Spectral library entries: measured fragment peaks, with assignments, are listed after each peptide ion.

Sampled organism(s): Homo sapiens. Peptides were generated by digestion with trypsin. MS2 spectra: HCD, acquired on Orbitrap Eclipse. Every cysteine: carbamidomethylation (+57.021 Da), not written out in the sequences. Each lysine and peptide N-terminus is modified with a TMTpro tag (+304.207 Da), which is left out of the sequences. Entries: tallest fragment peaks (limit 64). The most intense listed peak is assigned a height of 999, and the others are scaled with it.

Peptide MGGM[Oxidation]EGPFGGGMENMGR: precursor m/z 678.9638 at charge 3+
(110.071, 61)
(120.080, 106) Imm-F
(136.075, 61)
(148.844, 81)
(148.849, 97)
(148.853, 70)
(148.858, 213)
(148.863, 229)
(148.868, 111)
(148.873, 82)
(148.878, 87)
(155.081, 97) GP internal
(158.091, 62) y1-NH3
(175.118, 129) y1
(181.612, 324)
(213.086, 72)
(217.132, 507)
(230.169, 72)
(232.139, 101) y2
(275.651, 61)
(277.084, 89) M[Oxidation]E internal
(284.123, 121) EGP internal
(302.148, 60) GPF internal
(305.213, 117) intact tag
(323.223, 67)
(349.168, 209)
(359.224, 60)
(363.178, 65) y3
(381.690, 256)
(396.203, 80)
(401.196, 106)
(410.201, 174)
(413.689, 190)
(436.253, 186) b1
(442.200, 98)
(451.318, 284)
(460.195, 77) y4-NH3
(477.221, 159) y4
(493.274, 203) b2
(548.370, 361)
(550.295, 890) b3
(566.368, 75)
(576.748, 77) y11++
(580.361, 69)
(592.360, 60)
(605.337, 62)
(606.263, 97) y5
(633.331, 138) b4-CH4SO
(663.396, 153)
(697.330, 306) b4
(762.374, 133) b5-CH4SO
(776.482, 73)
(794.324, 162) y7
(819.394, 232) b6-CH4SO
(826.371, 175) b5
(851.346, 426) y8
(860.364, 80)
(867.399, 82)
(883.392, 530) b6
(891.341, 68) y9-NH3
(908.366, 999) y9
(1055.434, 335) y10
(1152.486, 326) y11
(1209.505, 74) y12
Confidence: 0.99

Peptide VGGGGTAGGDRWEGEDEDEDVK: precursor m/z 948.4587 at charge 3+
(112.439, 171)
(112.442, 146)
(112.453, 127)
(112.467, 136)
(112.491, 141)
(118.596, 122)
(118.599, 130)
(118.602, 105)
(118.614, 105)
(118.619, 115)
(118.656, 101)
(118.684, 106)
(125.276, 109)
(125.280, 149)
(125.283, 104)
(125.318, 108)
(140.444, 103)
(140.449, 100)
(140.453, 120)
(140.457, 145)
(140.522, 107)
(149.099, 135)
(158.560, 105)
(158.564, 120)
(168.955, 126)
(168.989, 127)
(180.389, 115)
(180.407, 126)
(180.446, 135)
(181.612, 999)
(207.202, 134)
(222.711, 99)
(230.170, 484)
(233.180, 350)
(240.174, 122)
(305.214, 594) intact tag
(369.151, 118)
(376.288, 475) a1
(383.166, 104)
(404.283, 734) b1
(451.320, 738) y1
(461.305, 99) b2
(518.326, 122) b3
(550.389, 606) y2
(595.315, 122) b11++
(632.369, 113) b5
(665.414, 120) y3
(773.323, 108)
(794.455, 168) y4
(861.475, 119) b8
(903.422, 197) b16++
(1025.461, 108) b18++
(1033.520, 151) b10
(1038.530, 110) y6
(1147.993, 280)
(1153.556, 101) y7
(1261.458, 145)
(1342.114, 127)
(1344.619, 160)
(1402.573, 123)
(1404.053, 102)
(1646.704, 152)
(1650.699, 104)
(1651.719, 148)
Confidence: 0.99